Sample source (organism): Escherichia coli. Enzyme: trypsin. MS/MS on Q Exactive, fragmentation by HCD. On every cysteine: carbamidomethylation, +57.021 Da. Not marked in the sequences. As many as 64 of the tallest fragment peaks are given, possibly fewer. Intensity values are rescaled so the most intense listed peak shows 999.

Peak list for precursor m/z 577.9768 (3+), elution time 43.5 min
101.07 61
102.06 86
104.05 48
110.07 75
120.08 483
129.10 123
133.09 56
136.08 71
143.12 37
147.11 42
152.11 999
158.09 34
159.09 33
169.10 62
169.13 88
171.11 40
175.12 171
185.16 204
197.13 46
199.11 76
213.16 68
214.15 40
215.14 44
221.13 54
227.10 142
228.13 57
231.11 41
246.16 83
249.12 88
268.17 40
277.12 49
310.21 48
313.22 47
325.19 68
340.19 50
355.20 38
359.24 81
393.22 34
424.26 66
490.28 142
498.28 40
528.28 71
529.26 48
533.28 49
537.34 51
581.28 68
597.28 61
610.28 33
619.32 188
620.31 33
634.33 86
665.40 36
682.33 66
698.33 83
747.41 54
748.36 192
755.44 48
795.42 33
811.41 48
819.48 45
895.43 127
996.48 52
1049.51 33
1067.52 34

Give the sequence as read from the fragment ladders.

Precursor: m/z 577.9768; charge: 3+; neutral mass: 1730.909 Da.

Series: y; read from: C-terminus; start: water plus a proton (19.018):
y1 175.12: +156.10 = R
y2 246.16: +71.04 = A
y3 359.24: +113.08 = L/I
y4 490.28: +131.04 = M
y5 619.32: +129.04 = E
y6 748.36: +129.04 = E
y7 895.43: +147.07 = F
y8 996.48: +101.05 = T
y9 1067.52: +71.04 = A
What is left from the last y ion to MH+: 664.40 = a gap (residues unknown)

In the b series, reading runs from the N-terminus and begins at a proton (1.007):
b2 171.11: +170.10 = a gap consistent with A + V, or G + L/I
b3 228.13: +57.02 = G
b 537.34: +309.21 = a gap (residues unknown)
b 665.40: +128.06 = Q

Result: <gap 170.10>G<gap 309.21>QATFEEMLAR, incomplete where a mass is shown. Read L as L or I.

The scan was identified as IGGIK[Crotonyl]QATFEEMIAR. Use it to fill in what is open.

170.10: IG, 170.106 by calculation
309.21: IK[Crotonyl], 309.205 by calculation
Calculated mass 1730.903 Da; observed 1730.909 Da.

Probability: 0.90
Peaks accounted for: 175.12 [y1]; 246.16 [y2]; 359.24 [y3]; 490.28 [y4]; 619.32 [y5]; 748.36 [y6]; 895.43 [y7]; 996.48 [y8]; 1067.52 [y9]; 171.11 [b2]; 228.13 [b3]; 537.34 [b5]; 665.40 [b6]; 158.09 [y1-NH3]; 1049.51 [y9-H2O]; 819.48 [b8-H2O]; 143.12 [a2]; 424.26 [int GGIK[Crotonyl]]; 101.07 [immonium Q]; 102.06 [immonium E]; 104.05 [immonium M]; 120.08 [immonium F]